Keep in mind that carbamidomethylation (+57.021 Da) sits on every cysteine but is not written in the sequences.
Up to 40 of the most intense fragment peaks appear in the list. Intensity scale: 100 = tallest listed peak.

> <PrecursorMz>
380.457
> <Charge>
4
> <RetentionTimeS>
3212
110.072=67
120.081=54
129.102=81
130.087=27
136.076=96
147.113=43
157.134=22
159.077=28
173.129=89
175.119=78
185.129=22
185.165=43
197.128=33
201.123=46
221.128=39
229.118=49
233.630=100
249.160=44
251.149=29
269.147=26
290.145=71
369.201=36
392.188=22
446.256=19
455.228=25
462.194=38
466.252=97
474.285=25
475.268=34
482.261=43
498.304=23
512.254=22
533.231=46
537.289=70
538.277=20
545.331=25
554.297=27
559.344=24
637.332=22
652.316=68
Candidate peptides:
  KYYVTVIDAPGHR, probability 0.99
PTMs: none; Elemental formula: C70H107N19O19; Monoisotopic mass: 1517.7991 Da; Intensity explained: 51%; Bonds covered: 7 of 12; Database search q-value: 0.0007; Observed mass: 1517.799 Da; Termini: one end was not made by the enzyme
Explained peaks:
ion	m/z
imm(H)	110.072
imm(Y)	136.076
int(VT-CO)	173.129
y(1)	175.119
int(VT)	201.123
int(ID)	229.118
y(4)++	233.630
y(5)++	269.147
y(3)	369.201
b(3)	455.228
y(4)	466.252
y(5)	537.289
b(4)	554.297
b(5)-H2O	637.332
y(6)	652.316

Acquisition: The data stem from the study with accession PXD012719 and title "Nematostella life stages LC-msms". The biological material was derived from Nematostella vectensis. Proteins were cut into peptides with trypsin. Fragment spectra were generated by HCD and measured on Q Exactive.